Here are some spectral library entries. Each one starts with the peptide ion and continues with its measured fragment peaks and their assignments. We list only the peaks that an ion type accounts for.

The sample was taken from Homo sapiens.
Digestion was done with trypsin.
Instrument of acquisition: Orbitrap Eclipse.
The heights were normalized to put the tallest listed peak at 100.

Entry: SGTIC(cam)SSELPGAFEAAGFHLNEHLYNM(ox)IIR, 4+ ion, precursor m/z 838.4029
[175.119,19] [y1]
[217.082,10] [internal SE]
[226.119,9] [internal PGA]
[228.098,11] [b3-H2O]
[246.109,28] [b3]
[304.114,11] [internal SSE]
[330.166,7] [internal SEL]
[331.198,10] [a4]
[341.182,25] [b4-H2O]
[359.193,14] [b4]
[417.198,7] [internal SSEL]
[432.191,7] [internal GTIC(cam)]
[464.145,13] [internal C(cam)SSE]
[501.213,11] [b5-H2O]
[502.231,11] [internal PGAFE]
[519.223,12] [b5]
[615.315,10] [y15+++]
[784.904,8] [y12++]
[804.319,10] [b8-H2O]
[806.067,90] [y21+++]
[822.330,8] [b8]
[825.428,10] [y6]
[833.901,19] [parent-H2O++++]
[834.151,55] [parent-NH3++++]
[834.400,49] [parent-NH3++++ M+1]
[843.761,25] [y22+++]
[886.948,19] [y14++]
[887.449,32] [y14++ M+1]
[915.787,7] [y24+++]
[916.120,14] [y24+++ M+1]
[917.404,14] [b9-H2O]
[922.467,18] [y15++]
[922.968,25] [y15++ M+1]
[925.985,7] [y16-CH4SO++]
[935.413,18] [b9]
[944.796,15] [y25+++]
[945.131,31] [y25+++ M+1]
[957.985,29] [y16++]
[998.140,34] [y26+++]
[1022.506,19] [y17++]
[1023.008,26] [y17++ M+1]
[1096.039,21] [y18++]
[1131.558,7] [y19++]
[1160.070,14] [y20++]
[1176.596,19] [y21-CH4SO++]
[1177.099,32] [y21-CH4SO++ M+1]
[1208.596,100] [y21++]
Conf.: 99%

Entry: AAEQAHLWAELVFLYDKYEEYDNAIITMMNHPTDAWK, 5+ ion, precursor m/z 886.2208
[404.230,12] [y3]
[554.264,20] [b10++]
[610.805,68] [b11++]
[615.773,18] [y10++]
[660.340,53] [b12++]
[666.297,32] [y11++]
[717.355,26] [y6]
[721.362,13] [b7]
[722.838,99] [y12++]
[733.873,49] [b13++]
[779.380,89] [y13++]
[814.897,15] [y14++]
[815.402,21] [y14++ M+1]
[854.413,12] [y7]
[871.922,22] [y15++]
[907.439,19] [b8]
[929.431,29] [y16++]
[950.091,32] [y23+++]
[950.424,100] [y23+++ M+1]
[957.446,33] [b24+++]
[957.781,96] [b24+++ M+1]
[978.480,14] [b9]
[987.784,25] [y24+++]
[1010.969,13] [y17++]
[1036.807,60] [y25+++]
[1069.829,25] [y26+++]
[1099.495,21] [y9]
[1107.518,61] [b10]
[1139.558,21] [b19++]
[1204.083,29] [b20++]
[1204.583,55] [b20++ M+1]
[1220.603,54] [b11]
[1319.673,44] [b12]
[1331.585,23] [y11]
[1444.672,13] [y12]
[1466.739,13] [b13]
Conf.: 99%

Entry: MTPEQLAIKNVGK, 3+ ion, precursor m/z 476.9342
[199.108,5] [internal TP]
[204.134,4] [y2]
[205.100,24] [a2]
[227.103,6] [internal PE]
[233.095,19] [b2]
[303.203,1] [y3]
[355.161,9] [internal PEQ]
[399.572,39] [y11+++]
[417.246,4] [y4]
[433.254,2] [y12+++]
[468.245,3] [internal PEQL]
[470.931,7] [parent-H2O+++]
[485.806,3] [y9++]
[539.282,4] [internal PEQLA]
[541.322,2] [y10-H2O++]
[545.341,6] [y5]
[550.327,5] [y10++]
[589.848,2] [y11-H2O++]
[598.853,100] [y11++]
[649.377,12] [y12++]
[652.366,2] [internal PEQLAI]
[658.424,5] [y6]
[729.461,9] [y7]
[842.545,6] [y8]
[953.578,2] [y9-NH3]
[970.604,6] [y9]
[1099.646,3] [y10]
Conf.: 99%

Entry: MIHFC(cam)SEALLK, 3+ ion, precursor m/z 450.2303
[187.144,29] [y3++]
[217.137,29] [a2]
[260.197,62] [y2]
[288.119,17] [internal SEA]
[314.171,8] [internal EAL]
[373.281,26] [y3]
[382.191,47] [b3]
[398.219,16] [internal IHF]
[401.203,10] [internal SEAL]
[444.226,8] [parent-H2O+++]
[444.318,100] [y4]
[444.559,12] [parent-NH3+++]
[529.259,18] [b4]
[552.779,62] [y9++]
[555.350,13] [y5-H2O]
[573.361,36] [y5]
[600.315,8] [y10-H2O++]
[609.321,88] [y10++]
[660.392,56] [y6]
[689.290,18] [b5]
[776.322,16] [b6]
[820.423,28] [y7]
[905.363,13] [b7]
[967.491,53] [y8]
[976.401,18] [b8]
Conf.: 99%

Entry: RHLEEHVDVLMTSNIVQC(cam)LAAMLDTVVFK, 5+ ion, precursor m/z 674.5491
[202.082,5] [internal SN]
[228.134,13] [internal NI]
[246.127,5] [internal C(cam)L-CO]
[274.122,5] [internal C(cam)L]
[289.096,8] [internal QC(cam)]
[294.181,20] [y2]
[303.129,5] [internal TSN]
[345.159,9] [internal C(cam)LA]
[388.165,11] [internal VQC(cam)]
[393.249,18] [y3]
[401.701,6] [b6++]
[402.180,6] [internal QC(cam)L]
[411.242,10] [y7++]
[451.235,4] [b7++]
[473.217,6] [internal QC(cam)LA]
[476.762,14] [y8++]
[487.582,10] [b12+++]
[492.318,8] [y4]
[501.250,4] [internal IVQC(cam)]
[508.749,30] [b8++]
[512.281,5] [y9++]
[554.607,8] [b14+++]
[558.283,53] [b9++]
[592.301,25] [b15+++]
[593.365,20] [y5]
[614.825,74] [b10++]
[625.324,10] [b16+++]
[625.658,18] [b16+++ M+1]
[668.010,5] [b17+++]
[680.345,44] [b11++]
[684.356,4] [y12++]
[708.392,84] [y6]
[721.354,19] [b18+++]
[721.863,26] [b12-H2O++]
[730.869,17] [b12++]
[739.380,14] [y13-H2O++]
[748.385,14] [y13++]
[759.048,6] [b19+++]
[765.379,23] [b13-H2O++]
[774.385,9] [b13++]
[774.886,11] [b13++ M+1]
[782.727,17] [b20+++]
[797.919,16] [y14++]
[802.395,4] [b6]
[806.406,11] [b21+++]
[821.476,85] [y7]
[822.401,40] [b14-H2O++]
[831.406,100] [b14++]
[878.942,5] [b15-H2O++]
[879.442,6] [b15-NH3++]
[887.948,45] [b15++]
[888.449,56] [b15++ M+1]
[928.972,6] [b16-NH3++]
[937.482,21] [b16++]
[952.516,49] [y8]
[1001.511,11] [b17++]
[1023.553,61] [y9]
[1081.526,6] [b18++]
[1082.028,10] [b18++ M+1]
[1094.590,43] [y10]
[1115.560,5] [b9]
[1207.674,10] [y11]
[1228.643,6] [b10]
[1367.705,13] [y12]
Conf.: 99%